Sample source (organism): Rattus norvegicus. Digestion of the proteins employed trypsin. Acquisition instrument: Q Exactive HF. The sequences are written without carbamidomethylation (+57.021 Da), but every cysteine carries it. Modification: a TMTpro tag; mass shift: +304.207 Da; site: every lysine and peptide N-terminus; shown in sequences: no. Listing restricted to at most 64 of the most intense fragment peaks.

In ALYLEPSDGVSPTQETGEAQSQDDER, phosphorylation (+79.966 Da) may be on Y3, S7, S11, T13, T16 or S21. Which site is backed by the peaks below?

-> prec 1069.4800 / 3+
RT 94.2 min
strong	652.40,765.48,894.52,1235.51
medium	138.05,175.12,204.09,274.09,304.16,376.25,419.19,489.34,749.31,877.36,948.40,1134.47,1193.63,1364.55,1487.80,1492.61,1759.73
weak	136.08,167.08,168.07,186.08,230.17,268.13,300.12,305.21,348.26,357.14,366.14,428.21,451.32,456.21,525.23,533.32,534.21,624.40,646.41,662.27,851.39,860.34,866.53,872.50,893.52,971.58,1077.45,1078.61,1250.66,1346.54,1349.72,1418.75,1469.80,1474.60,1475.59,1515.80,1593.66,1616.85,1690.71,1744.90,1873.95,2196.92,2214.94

S11 is the modified position, so the peptide reads ALYLEPSDGVS[+79.9663]PTQETGEAQSQDDER. S11, not T13, is consistent with y14 at 1593.66 and y15 at 1690.71. Localization to S11 is in line with b8 at 1193.63, b9 at 1250.66 and b10 at 1349.72; localization to S7 is not. Checked against y11 at 1235.51, y12 at 1364.55 and y13 at 1492.61: S11 fits, no fit for T16.

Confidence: 0.99
Matched peaks: 175.12 (y1) | 304.16 (y2) | 419.19 (y3) | 534.21 (y4) | 662.27 (y5) | 749.31 (y6) | 877.36 (y7) | 948.40 (y8) | 1077.45 (y9) | 1134.47 (y10) | 1235.51 (y11) | 1364.55 (y12) | 1492.61 (y13) | 1593.66 (y14) | 1690.71 (y15) | 376.25 (b1) | 489.34 (b2) | 652.40 (b3) | 765.48 (b4) | 894.52 (b5) | 1078.61 (b7) | 1193.63 (b8) | 1250.66 (b9) | 1349.72 (b10) | 860.34 (y7-NH3) | 1346.54 (y12-H2O) | 1474.60 (y13-H2O) | 1475.59 (y13-NH3) | 1759.73 (y16-H3PO4) | 2214.94 (y21-H3PO4) | 1418.75 (b11-H3PO4) | 1515.80 (b12-H3PO4) | 1616.85 (b13-H3PO4) | 1744.90 (b14-H3PO4) | 1873.95 (b15-H3PO4) | 348.26 (a1) | 624.40 (a3) | 866.53 (a5) | 300.12 (int. PSD) | 357.14 (int. PSDG) | 456.21 (int. PTQE) | 136.08 (Imm-Y) | 305.21 (cleaved tag)